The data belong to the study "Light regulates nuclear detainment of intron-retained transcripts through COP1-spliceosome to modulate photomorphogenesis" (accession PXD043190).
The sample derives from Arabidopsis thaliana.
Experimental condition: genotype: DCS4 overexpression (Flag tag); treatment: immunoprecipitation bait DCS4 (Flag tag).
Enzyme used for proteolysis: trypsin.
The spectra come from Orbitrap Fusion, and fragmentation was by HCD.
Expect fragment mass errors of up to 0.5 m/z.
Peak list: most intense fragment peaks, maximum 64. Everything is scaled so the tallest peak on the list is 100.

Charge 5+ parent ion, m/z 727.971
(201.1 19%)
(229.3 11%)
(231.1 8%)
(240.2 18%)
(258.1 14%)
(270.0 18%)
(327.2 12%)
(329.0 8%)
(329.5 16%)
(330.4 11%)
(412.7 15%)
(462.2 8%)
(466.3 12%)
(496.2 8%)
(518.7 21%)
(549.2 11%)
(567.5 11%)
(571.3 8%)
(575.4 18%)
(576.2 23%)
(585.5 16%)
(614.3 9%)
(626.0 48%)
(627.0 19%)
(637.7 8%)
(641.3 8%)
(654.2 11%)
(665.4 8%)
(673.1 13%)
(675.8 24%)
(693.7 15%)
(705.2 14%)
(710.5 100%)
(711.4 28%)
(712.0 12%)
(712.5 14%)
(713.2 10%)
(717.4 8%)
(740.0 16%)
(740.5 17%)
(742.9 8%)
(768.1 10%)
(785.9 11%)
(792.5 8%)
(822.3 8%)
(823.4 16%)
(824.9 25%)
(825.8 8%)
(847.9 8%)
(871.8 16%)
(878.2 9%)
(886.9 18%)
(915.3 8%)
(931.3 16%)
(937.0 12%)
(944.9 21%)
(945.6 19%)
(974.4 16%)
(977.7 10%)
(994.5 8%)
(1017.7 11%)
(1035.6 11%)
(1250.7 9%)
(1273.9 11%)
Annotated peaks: 329.5 [y3] | 466.3 [y4] | 710.5 [y6] | 823.4 [y7] | 1035.6 [y9] | 626.0 [y12^2+] | 974.4 [y28^3+] | 258.1 [b2] | 994.5 [b18^2+] | 1017.7 [y9-18] | 240.2 [b2-18] | 575.4 [y11^2+ or a5] | 1250.7 [y12 or y24^2+] | 711.4 [y6 M+1]
Sequences that fit: {"EQFPTISFADFHQLAGVVAVEVTGGPDIPFHPGR": "very likely, 90%"}
PTMs: none; Calculated monoisotopic mass: 3634.8209 Da; Intensity explained: 34%; Bonds covered: 9 of 33; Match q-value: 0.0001; Neutral mass: 3634.819 Da; Order not fixed by the main ion series: E1-Q2, F3-I6, S7-V18, A19-V22, T23-G25, P26-D27, P29-F30, P32-R34